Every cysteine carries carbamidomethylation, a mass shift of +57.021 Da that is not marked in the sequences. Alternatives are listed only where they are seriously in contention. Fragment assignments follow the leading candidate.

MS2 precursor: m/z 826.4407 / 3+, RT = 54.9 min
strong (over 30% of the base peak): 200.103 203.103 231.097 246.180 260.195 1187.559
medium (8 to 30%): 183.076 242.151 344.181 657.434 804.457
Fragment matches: 260.195 [y2], 657.434 [y6], 231.097 [b2], 344.181 [b3], 1187.559 [b10], 203.103 [a2]
Interpretation: TELLERNESDLGGYKDVQVAIK
P(correct): 60%
Runners-up: another sequence or form, probability 40%

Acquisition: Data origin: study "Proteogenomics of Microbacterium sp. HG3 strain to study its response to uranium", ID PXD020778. This sample is of Microbacterium sp. origin. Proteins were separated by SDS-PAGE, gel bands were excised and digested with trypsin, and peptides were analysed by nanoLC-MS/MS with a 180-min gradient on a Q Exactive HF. For digestion, trypsin was used. Acquired on Q Exactive HF.